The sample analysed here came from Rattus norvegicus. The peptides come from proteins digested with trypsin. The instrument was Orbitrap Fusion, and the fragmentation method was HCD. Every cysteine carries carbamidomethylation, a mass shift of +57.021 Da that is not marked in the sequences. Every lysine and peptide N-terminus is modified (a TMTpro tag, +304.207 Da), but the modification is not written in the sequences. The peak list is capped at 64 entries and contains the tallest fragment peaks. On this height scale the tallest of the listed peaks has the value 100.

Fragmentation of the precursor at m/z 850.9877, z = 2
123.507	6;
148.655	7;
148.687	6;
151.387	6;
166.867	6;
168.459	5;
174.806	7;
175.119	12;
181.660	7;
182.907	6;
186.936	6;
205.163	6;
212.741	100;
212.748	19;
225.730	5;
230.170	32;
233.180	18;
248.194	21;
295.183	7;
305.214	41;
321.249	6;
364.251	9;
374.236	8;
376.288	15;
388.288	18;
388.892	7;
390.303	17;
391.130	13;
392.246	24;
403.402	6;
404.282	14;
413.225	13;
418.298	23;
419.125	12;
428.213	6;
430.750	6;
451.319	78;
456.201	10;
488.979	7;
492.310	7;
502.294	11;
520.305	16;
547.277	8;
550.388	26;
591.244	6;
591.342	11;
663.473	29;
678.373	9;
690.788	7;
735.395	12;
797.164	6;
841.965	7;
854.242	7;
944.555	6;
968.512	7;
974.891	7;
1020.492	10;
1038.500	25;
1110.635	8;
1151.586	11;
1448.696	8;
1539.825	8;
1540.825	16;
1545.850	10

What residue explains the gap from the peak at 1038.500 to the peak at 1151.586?
The residue matching the gap of 113.086 is leucine or isoleucine (L/I), residue mass 113.084.

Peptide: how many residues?
Length: 11 residues.

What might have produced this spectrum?
SQASGTSDLVK (confidence 99%)

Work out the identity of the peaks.
451.319: y1 +K, 550.388: y2 +V, 663.473: y3 +L, 1110.635: y8, 392.246: b1 +S, 520.305: b2 +Q, 591.342: b3 +A, 678.373: b4 +S, 735.395: b5 +G, 1038.500: b8 +TSD, 1151.586: b9 +L, 502.294: b2-H2O, 1020.492: b8-H2O, 364.251: a1, 492.310: a2, 305.214: whole tag

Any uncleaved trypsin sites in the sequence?
No.

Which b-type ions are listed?
b1, b2, b3, b4, b5, b8 and b9.

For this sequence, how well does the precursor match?
The mass error is +0.4 ppm, as the calculated m/z is 850.9874.

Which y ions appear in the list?
y1, y2, y3 and y8.